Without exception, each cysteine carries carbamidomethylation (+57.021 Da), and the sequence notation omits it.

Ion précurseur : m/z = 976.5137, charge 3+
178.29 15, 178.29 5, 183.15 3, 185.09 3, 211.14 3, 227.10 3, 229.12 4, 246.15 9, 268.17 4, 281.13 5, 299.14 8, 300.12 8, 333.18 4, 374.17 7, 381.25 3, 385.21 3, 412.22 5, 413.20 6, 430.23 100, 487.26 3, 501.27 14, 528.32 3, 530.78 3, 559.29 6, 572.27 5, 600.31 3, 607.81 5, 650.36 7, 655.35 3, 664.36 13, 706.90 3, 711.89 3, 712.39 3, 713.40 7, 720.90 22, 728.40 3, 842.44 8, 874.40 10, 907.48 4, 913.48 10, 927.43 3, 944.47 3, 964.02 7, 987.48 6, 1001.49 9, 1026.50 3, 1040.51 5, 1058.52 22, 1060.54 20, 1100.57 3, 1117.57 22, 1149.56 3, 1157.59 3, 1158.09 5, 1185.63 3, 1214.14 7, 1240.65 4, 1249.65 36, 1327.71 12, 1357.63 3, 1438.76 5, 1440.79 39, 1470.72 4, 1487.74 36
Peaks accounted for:
- 183.15: internal PL-CO
- 185.09: internal PS
- 211.14: internal PL
- 227.10: internal PE
- 229.12: y2-NH3+
- 246.15: y2+
- 268.17: internal GPL
- 281.13: internal PSN-H2O
- 299.14: internal PSN
- 333.18: y3+
- 374.17: internal PEF
- 381.25: internal GPLL
- 385.21: internal AIEA
- 412.22: y4-H2O+
- 413.20: y4-NH3+
- 430.23: y4+
- 487.26: internal LPEF
- 501.27: y5+
- 530.78: b10++
- 559.29: b11++
- 600.31: b6+
- 607.81: b12++
- 655.35: b13-H2O++
- 664.36: b13++
- 711.89: b14-H2O++
- 712.39: b14-NH3++
- 713.40: b7+
- 720.90: b14++
- 842.44: b8+
- 907.48: b17++
- 913.48: b9+
- 944.47: y10+
- 964.02: b18++
- 1001.49: y11+
- 1060.54: b10+
- 1117.57: b11+
- 1157.59: b23++
- 1158.09: b23++ M+1
- 1214.14: b24++
- 1240.65: b25-H2O++
- 1249.65: b25++
- 1327.71: b13+
- 1440.79: b14+
- 1470.72: y15-NH3+
- 1487.74: y15+
ID: KASQNAIEAFGPLLPEFLGGSADLAPSNL
Est. probability: 99%
PTMs: none; Matched intensity: 81%; Protein: Transketolase 1 (tktA, P27302); Organism: Escherichia coli; Precursor neutral mass: 2926.519 Da; Specificity: one end was not made by the enzyme; Order taken from the database: K1-A6, P15-F17, G20-D23, N28-L29

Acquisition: The sample under study is from Escherichia coli. Recorded for this sample: fraction: peptide SEC fraction 6. The digesting enzyme was trypsin. Fragmentation: HCD; instrument: Orbitrap Fusion Lumos.